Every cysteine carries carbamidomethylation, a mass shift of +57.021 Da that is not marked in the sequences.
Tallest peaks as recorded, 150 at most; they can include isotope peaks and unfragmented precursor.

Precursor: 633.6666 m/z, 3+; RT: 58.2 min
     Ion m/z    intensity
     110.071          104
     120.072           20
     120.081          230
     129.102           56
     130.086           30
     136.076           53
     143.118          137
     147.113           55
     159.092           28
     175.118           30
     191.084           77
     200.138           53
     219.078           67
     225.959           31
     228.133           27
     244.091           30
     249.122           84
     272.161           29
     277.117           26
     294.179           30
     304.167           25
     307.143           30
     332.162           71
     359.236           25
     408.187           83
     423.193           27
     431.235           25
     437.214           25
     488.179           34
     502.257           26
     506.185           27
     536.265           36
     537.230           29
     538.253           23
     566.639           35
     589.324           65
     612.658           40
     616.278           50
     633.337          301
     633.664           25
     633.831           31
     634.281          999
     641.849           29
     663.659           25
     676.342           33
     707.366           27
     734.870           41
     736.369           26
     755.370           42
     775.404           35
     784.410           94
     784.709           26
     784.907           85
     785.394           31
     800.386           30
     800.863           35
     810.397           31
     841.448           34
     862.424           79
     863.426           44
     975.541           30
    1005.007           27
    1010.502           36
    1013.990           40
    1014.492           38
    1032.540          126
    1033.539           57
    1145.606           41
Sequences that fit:
#1 M[Oxidation]AIVADHLGLSWTELAR (very strong, 99%)
Mods: oxidation on M1; Calculated mass: 1897.9720 Da; Precursor mass error: +3.1 ppm; Explained intensity: 29%; Bonds covered: 12 of 16; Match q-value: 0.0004; Neutral mass: 1897.978 Da; Order not fixed by the main ion series: M1-A2, G9-L10, T13-E14, L15-A16
Peak identities:
immonium H 110.071
immonium W 159.092
y1 175.118
a2 191.084
b2 219.078
a3 304.167
b3 332.162
y3 359.236
internal VADH 423.193
b4 431.235
internal ADHL 437.214
b5 502.257
y5 589.324
precursor(3+) 633.664
y11(2+) 641.849
y13(2+) 734.870
y6 775.404
y14(2+) 784.410
y14(2+) iso1 784.907
y7 862.424
y7 iso1 863.426
y9 1032.540
y9 iso1 1033.539
y10 1145.606

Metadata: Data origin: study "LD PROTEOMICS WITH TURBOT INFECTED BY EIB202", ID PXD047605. The sample originates from Scophthalmus maximus. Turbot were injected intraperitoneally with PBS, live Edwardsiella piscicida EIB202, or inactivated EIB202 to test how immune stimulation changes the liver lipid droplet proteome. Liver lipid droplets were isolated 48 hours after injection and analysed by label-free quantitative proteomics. For digestion, trypsin was used. Tandem mass spectra were obtained on Q Exactive HF by means of HCD fragmentation.